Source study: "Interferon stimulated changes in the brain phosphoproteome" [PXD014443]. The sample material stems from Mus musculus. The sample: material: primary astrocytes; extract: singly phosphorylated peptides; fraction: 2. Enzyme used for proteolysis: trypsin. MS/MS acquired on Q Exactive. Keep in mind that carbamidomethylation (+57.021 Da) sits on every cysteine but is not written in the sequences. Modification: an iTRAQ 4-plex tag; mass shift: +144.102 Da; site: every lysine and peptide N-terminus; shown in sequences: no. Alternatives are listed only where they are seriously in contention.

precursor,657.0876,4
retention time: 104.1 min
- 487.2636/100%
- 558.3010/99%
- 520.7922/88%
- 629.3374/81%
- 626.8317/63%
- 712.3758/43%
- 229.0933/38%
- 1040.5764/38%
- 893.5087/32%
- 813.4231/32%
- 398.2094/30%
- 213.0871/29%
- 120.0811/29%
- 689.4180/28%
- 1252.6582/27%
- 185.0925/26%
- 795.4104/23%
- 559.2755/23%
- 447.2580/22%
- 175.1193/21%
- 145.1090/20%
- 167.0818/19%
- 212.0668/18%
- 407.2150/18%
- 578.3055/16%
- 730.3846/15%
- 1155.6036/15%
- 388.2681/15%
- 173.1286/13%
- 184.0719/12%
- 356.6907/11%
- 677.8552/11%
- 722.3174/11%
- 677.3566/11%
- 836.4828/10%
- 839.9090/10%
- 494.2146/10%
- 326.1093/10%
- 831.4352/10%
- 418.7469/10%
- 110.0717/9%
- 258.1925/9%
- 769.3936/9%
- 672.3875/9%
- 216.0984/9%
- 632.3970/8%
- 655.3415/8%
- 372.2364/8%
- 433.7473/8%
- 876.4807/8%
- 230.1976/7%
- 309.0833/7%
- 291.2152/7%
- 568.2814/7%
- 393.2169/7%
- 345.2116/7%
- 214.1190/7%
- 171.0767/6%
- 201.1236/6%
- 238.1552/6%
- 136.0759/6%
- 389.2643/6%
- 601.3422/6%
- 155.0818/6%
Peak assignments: 175.1193 [y1 +R], 632.3970 [y4 +GQK], 689.4180 [y5 +G], 345.2116 [y5^2+], 836.4828 [y6 +F], 418.7469 [y6^2+], 893.5087 [y7 +G], 447.2580 [y7^2+], 1040.5764 [y8 +F], 520.7922 [y8^2+], 1155.6036 [y9 +D], 578.3055 [y9^2+], 1252.6582 [y10 +P], 626.8317 [y10^2+], 677.3566 [y11^2+ +T], 258.1925 [b1 +I], 372.2364 [b3 +GG], 487.2636 [b4 +D], 558.3010 [b5 +A], 629.3374 [b6 +A], 730.3846 [b7 +T], 831.4352 [b8 +T], 672.3875 [y5-NH3], 876.4807 [y7-NH3], 839.9090 [y14-NH3^2+], 712.3758 [b7-H2O], 813.4231 [b8-H2O], 230.1976 [a1], 601.3422 [a6], 173.1286 [int. TV-CO], 185.0925 [int. PD-CO], 201.1236 [int. TV], 213.0871 [int. PD], 214.1190 [int. VN], 216.0984 [int. NT], 229.0933 [int. NN], 120.0811 [immonium F], 145.1090 [whole tag], 677.8552 [y11^2+ iso1]
Rank 1: IGGDAATTVNNNTPDFGFGGQKR (confidence 99%)
Elemental formula: C107[13C]6H177N33[15N]2O37 | Calculated mass: 2624.3187 Da | Backbone bonds with an ion: 16 of 22 | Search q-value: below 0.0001 | Taxon: Mus musculus